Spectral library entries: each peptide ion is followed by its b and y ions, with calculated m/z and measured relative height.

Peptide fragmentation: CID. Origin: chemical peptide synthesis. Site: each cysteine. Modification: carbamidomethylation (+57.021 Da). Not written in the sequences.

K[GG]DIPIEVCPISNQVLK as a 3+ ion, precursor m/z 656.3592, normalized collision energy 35
244.166|1 <y4++>,260.197|7 <y2>,284.658|1 <b4++>,341.200|1 <b5++>,358.172|3 <b2>,359.265|3 <y3>
401.245|2 <y7++>,405.721|6 <b6++>,449.771|65 <y8++>,455.256|34 <b7++>,471.256|13 <b3>,487.324|3 <y4>
529.787|48 <y9++>,535.271|77 <b8++>,568.309|2 <b4>,579.321|24 <y10++>,583.797|7 <b9++>,601.367|9 <y5>
640.339|18 <b10++>,643.842|15 <y11++>,681.393|7 <b5>,683.855|5 <b11++>,688.399|19 <y6>,700.384|1 <y12++>
740.877|2 <b12++>,748.911|16 <y13++>,801.483|6 <y7>,804.906|7 <b13++>,805.453|4 <y14++>,810.436|29 <b6>
854.440|16 <b14++>,862.966|2 <y15++>,898.536|100 <y8>,909.504|25 <b7>,910.982|27 <b15++>,1058.566|9 <y9>
1069.535|19 <b8>

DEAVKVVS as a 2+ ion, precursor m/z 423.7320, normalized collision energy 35
205.118|10 <y2>,245.077|61 <b2>,301.697|2 <y6++>,304.187|2 <y3>,316.114|30 <b3>,321.676|2 <b6++>
366.219|6 <y7++>,371.211|29 <b7++>,415.182|51 <b4>,432.282|37 <y4>,531.350|37 <y5>,543.277|5 <b5>
602.387|100 <y6>,642.346|24 <b6>,741.414|58 <b7>

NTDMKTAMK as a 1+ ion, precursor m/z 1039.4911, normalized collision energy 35
331.125|11 <b3>,450.238|25 <y4>,462.165|19 <b4>,578.333|15 <y5>,590.260|9 <b5>,691.308|52 <b6>
709.374|98 <y6>,762.345|62 <b7>,824.400|10 <y7>,893.386|100 <b8>,925.448|5 <y8>

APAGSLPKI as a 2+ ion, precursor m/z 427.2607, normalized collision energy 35
132.102|1 <y1>,169.097|8 <b2>,240.134|3 <b3>,260.197|1 <y2>,297.156|2 <b4>,357.250|8 <y3>
361.713|4 <b8++>,384.188|1 <b5>,391.742|100 <y8++>,470.334|2 <y4>,497.272|5 <b6>,557.366|5 <y5>
594.325|1 <b7>,614.387|11 <y6>,685.424|20 <y7>,722.420|4 <b8>,782.477|1 <y8>

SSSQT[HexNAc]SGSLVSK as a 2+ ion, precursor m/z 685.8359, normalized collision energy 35
234.145|42 <y2>,333.213|33 <y3>,390.162|33 <b4>,446.297|30 <y4>,491.259|37 <y8++>,533.329|28 <y5>
555.288|25 <y9++>,590.351|65 <y6>,598.804|96 <y10++>,677.383|100 <y7>,981.510|77 <y8>,1109.568|14 <y9>
1196.600|2 <y10>,1224.559|11 <b11>

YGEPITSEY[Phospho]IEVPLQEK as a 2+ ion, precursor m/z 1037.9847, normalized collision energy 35
350.135|1 <b3>,404.214|2 <y3>,517.298|3 <y4>,560.271|9 <b5>,599.791|1 <y9++>,614.351|100 <y5>
661.319|5 <b6>,664.313|1 <y10++>,707.829|1 <y11++>,713.419|12 <y6>,748.351|4 <b7>,758.353|2 <y12++>
814.895|2 <y13++>,842.462|10 <y7>,863.421|56 <y14++>,877.394|4 <b8>,955.546|8 <y8>,956.453|11 <y16++>
1120.423|5 <b9>,1198.576|7 <y9>,1233.508|5 <b10>,1327.618|5 <y10>,1362.550|6 <b11>,1414.650|8 <y11>
1461.619|29 <b12>,1515.698|11 <y12>,1725.835|1 <y14>